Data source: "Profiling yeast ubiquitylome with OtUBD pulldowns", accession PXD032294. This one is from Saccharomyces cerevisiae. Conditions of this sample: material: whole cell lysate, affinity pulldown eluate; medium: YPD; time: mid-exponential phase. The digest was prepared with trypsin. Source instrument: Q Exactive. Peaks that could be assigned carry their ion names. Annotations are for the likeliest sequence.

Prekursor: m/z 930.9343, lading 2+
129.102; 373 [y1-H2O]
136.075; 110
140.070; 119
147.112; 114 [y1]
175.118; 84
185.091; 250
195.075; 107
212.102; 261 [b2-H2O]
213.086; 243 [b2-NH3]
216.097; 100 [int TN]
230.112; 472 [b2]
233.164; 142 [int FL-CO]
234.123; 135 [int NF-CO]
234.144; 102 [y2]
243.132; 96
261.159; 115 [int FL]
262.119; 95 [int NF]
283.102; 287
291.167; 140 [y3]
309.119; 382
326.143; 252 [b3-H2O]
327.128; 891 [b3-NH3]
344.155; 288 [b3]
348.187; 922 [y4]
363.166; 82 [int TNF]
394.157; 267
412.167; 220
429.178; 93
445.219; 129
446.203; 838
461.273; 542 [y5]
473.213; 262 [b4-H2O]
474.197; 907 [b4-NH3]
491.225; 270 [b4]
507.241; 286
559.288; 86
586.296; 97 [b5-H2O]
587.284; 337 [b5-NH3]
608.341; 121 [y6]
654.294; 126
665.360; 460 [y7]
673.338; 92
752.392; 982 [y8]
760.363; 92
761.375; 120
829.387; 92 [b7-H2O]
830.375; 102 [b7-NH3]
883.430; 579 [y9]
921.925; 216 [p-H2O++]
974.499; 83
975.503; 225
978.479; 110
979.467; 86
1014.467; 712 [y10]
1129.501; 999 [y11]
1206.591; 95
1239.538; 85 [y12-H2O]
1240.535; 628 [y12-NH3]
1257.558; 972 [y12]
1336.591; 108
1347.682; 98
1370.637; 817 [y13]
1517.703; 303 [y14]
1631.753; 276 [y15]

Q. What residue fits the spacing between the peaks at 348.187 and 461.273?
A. It works out to 113.086, which fits leucine or isoleucine (L/I) (residue mass 113.084).

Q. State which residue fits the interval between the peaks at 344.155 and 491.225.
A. Difference 147.070, in line with phenylalanine (F) (residue mass 147.068).

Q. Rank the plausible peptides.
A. QTNFLQDMMSGFLGGSK (prob. 0.99)